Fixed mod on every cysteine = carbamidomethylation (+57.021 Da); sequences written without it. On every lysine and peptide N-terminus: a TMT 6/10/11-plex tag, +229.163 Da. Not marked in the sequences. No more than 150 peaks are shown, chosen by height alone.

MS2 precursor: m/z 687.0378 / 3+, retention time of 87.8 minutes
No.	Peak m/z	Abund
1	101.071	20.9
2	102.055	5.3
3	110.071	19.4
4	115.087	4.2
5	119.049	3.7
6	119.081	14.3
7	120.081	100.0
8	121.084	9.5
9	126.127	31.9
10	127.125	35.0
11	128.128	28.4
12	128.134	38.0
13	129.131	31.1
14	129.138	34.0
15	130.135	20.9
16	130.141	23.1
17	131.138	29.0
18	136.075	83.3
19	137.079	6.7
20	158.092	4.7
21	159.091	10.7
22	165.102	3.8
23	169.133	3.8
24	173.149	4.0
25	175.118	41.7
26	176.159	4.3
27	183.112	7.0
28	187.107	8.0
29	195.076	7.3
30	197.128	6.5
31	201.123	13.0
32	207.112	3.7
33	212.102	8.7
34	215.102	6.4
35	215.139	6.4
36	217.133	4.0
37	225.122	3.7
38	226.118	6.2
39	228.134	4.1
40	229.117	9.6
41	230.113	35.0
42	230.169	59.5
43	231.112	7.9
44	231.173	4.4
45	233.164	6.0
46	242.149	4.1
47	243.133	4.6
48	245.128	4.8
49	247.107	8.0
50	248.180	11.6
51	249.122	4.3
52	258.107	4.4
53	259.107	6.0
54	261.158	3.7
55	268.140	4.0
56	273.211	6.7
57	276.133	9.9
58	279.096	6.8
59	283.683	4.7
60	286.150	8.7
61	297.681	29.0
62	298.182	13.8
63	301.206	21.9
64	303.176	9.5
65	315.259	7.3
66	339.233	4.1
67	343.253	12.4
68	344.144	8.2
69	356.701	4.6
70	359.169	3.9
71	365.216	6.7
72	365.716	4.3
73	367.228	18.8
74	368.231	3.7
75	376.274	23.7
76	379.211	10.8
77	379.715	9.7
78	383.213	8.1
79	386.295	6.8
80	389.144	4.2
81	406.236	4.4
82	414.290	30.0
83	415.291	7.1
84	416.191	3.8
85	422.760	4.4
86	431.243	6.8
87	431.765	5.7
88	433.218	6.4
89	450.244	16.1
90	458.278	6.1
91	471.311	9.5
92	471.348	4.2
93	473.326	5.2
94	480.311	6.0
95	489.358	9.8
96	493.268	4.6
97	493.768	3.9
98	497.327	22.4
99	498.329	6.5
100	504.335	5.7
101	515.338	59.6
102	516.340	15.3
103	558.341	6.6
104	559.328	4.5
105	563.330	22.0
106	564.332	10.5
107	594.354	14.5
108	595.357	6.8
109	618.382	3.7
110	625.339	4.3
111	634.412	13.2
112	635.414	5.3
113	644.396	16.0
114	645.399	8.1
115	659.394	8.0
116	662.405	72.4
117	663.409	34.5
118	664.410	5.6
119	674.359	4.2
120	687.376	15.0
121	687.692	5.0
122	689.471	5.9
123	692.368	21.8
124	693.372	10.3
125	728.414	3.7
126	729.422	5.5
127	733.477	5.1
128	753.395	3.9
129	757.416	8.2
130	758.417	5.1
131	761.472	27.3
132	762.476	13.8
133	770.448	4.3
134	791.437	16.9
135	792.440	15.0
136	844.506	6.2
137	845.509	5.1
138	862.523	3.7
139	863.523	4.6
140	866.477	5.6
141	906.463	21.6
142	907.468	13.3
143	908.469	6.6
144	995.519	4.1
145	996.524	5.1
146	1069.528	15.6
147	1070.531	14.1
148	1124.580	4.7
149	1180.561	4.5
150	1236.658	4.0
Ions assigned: y1+ +R = 175.118, y2+ +Q = 303.176, y3+ +F = 450.244, y4+ +L = 563.330, y5+ +E = 692.368, y6+ +V = 791.437, y7+ +D = 906.463, y8+ +Y = 1069.528, b1+ +A = 301.206, b2+ +I = 414.290, b3+ +T = 515.338, b4+ +F = 662.405, b5+ +V = 761.472, b6+ +T = 862.523, y1-NH3+ = 158.092, y2-NH3+ = 286.150, y3-NH3+ = 433.218, y5-H2O+ = 674.359, y9-NH3+ = 1180.561, b3-H2O+ = 497.327, b4-H2O+ = 644.396, b6-H2O+ = 844.506, a1+ = 273.211, a2+ = 386.295, a4+ = 634.412, a5+ = 733.477, int VT-H2O = 183.112, int DV-CO = 187.107, int IT-H2O = 197.128, int VT = 201.123, int TQ-H2O = 212.102, int DV = 215.102, int IT = 215.139, int EL-H2O = 225.122, int VE = 229.117, int TQ = 230.113, int TF-H2O = 231.112, int LF-CO = 233.164, int EL = 243.133, int TF = 249.122, int LF = 261.158, int FQ = 276.133, int YD = 279.096, int DVE = 344.144, Q immonium = 101.071, E immonium = 102.055, F immonium = 120.081, Y immonium = 136.075, intact tag = 230.169, tag reporter = 126.127, tag reporter = 127.125, tag reporter = 128.128, tag reporter = 128.134, tag reporter = 129.131, tag reporter = 129.138, tag reporter = 130.135, tag reporter = 130.141, tag reporter = 131.138, F immonium 13C = 121.084, Y immonium 13C = 137.079, intact tag 13C = 231.173, b2+ 13C = 415.291, b3-H2O+ 13C = 498.329, b3+ 13C = 516.340, y4+ 13C = 564.332, a4+ 13C = 635.414, b4-H2O+ 13C = 645.399, b4+ 13C = 663.409, b4+ 13C2 = 664.410, y5+ 13C = 693.372, b5+ 13C = 762.476, y6+ 13C = 792.440, b6-H2O+ 13C = 845.509, y7+ 13C = 907.468, y7+ 13C2 = 908.469, y8+ 13C = 1070.531
Candidates, best first: {"AITFVTQYDVELFQR": "99%"}
Chemical formula: C93[13C]4H148N21[15N]O27
Theoretical neutral mass: 2058.0989 Da
Mass error: -3.5 ppm
Bonds covered: 14 of 14
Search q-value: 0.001
Protein's organism: Mus musculus
Observed mass: 2058.092 Da
Order not shown by the fragments: none

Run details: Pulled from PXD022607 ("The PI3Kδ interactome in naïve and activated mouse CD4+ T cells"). The biological material was derived from Mus musculus. Experimental condition: material: CD4+ T cell blasts; extract: streptavidin affinity purification; mixed: p110δ-AviTag vs control pull-down, unstimulated vs TCR-stimulated. Enzyme used for proteolysis: trypsin. The spectra come from Q Exactive Plus, and fragmentation was by HCD.